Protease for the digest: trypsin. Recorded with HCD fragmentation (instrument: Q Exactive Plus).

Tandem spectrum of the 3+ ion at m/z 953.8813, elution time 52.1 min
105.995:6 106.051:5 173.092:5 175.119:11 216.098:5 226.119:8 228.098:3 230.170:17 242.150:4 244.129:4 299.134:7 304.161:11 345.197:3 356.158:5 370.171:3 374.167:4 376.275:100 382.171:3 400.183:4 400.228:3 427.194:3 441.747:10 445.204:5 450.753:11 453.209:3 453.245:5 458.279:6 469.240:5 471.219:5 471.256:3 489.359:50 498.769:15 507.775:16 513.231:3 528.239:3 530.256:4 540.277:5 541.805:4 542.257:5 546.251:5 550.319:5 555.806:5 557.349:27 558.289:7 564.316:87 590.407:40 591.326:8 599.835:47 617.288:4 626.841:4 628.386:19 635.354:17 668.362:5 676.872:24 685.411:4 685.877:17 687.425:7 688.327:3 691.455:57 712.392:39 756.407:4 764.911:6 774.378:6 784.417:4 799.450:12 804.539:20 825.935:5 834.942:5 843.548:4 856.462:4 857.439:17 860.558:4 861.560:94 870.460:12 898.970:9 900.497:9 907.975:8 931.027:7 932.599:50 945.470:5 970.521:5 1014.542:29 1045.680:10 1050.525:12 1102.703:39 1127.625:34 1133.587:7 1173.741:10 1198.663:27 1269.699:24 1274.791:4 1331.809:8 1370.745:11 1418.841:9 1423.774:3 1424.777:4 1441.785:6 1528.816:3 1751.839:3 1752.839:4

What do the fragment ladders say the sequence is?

Precursor neutral mass is 2858.622 Da (m/z 953.8813, charge state 3+).

y ladder, starting at 19.018 for water plus a proton, read from the C-terminus:
y1 376.275: +357.257 = K(+229.16)
y2 489.359: +113.084 = L/I
y3 590.407: +101.048 = T
y4 691.455: +101.048 = T
y5 804.539: +113.084 = L/I
y6 861.560: +57.021 = G
y7 932.599: +71.039 = A
y8 1045.680: +113.081 = L/I
y9 1102.703: +57.023 = G
y10 1173.741: +71.038 = A
y11 1274.791: +101.050 = T
y12 1331.809: +57.018 = G
y13 1418.841: +87.032 = S
Between the last y ion and the whole peptide (MH+): 1440.79 = a gap (residues unknown)

From a start of one proton (1.007), the b ions read from the N-terminal end:
b1 345.197: +344.190 = D with the terminal +229.16
b2 458.279: +113.082 = L/I
b3 557.349: +99.070 = V
b4 628.386: +71.037 = A
b5 685.411: +57.025 = G
b6 799.450: +114.039 = N
b7 900.497: +101.047 = T
b8 1014.542: +114.045 = N
b9 1127.625: +113.083 = L/I
b10 1198.663: +71.038 = A
b11 1269.699: +71.036 = A
b12 1370.745: +101.046 = T
b13 1441.785: +71.040 = A
b14 1528.816: +87.031 = S

The match is [TMT6plex]-DLVAGNTNIAATASGTAGLAGLTTLK[TMT6plex] (calculated mass 2858.612 Da). The masses do not tell L from I, so that choice is not read from the ladders.

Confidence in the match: almost certain, 99%
Peak annotations:
y1 376.275
y2 489.359
y3 590.407
y4 691.455
y5 804.539
y6 861.560
y7 932.599
y8 1045.680
y9 1102.703
y10 1173.741
y11 1274.791
y12 1331.809
y13 1418.841
b1 345.197
b2 458.279
b3 557.349
b4 628.386
b5 685.411
b6 799.450
b7 900.497
b8 1014.542
b9 1127.625
b10 1198.663
b11 1269.699
b12 1370.745
b13 1441.785
b14 1528.816
y6-H2O 843.548
b13-H2O 1423.774
internal-AT 173.092
internal-NT 216.098
internal-AAT-H2O 226.119
internal-AGL 242.150
internal-AAT 244.129
whole tag 230.170
b13-H2O 13C 1424.777